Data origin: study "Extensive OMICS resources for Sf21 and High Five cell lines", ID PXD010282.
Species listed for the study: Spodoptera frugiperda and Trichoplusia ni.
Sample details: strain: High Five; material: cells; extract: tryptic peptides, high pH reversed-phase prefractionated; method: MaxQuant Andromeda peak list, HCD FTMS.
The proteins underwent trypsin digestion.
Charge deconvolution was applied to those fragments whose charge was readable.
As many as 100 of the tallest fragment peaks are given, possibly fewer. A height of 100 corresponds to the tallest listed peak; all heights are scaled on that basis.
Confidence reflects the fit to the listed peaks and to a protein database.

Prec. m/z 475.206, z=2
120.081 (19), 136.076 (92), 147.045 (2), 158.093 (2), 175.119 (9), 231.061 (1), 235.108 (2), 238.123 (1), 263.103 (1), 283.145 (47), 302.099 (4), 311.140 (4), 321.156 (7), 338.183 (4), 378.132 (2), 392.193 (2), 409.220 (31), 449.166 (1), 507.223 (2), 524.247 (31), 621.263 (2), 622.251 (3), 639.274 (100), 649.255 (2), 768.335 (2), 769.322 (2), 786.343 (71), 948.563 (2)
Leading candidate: YFDDAYR
Est. probability: 99%
Elemental formula: C44H56N10O14
Theoretical neutral mass: 948.3977 Da
Intensity explained: 98%
Backbone bonds with an ion: 6 of 6
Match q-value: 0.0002
Interpreted peaks: 639.274: y5; 136.076: immonium Y; 786.343: y6; 283.145: a2; 409.220: y3; 524.247: y4; 120.081: immonium F; 175.119: y1; 321.156: y2-NH3; 302.099: internal DDA; 338.183: y2; 311.140: b2; 622.251: y5-NH3; 235.108: internal AY; 378.132: internal FDD; 621.263: y5-H2O; 158.093: y1-NH3; 768.335: y6-H2O; 392.193: y3-NH3; 507.223: y4-NH3; 769.322: y6-NH3; 263.103: internal FD; 231.061: internal DD; 449.166: internal FDDA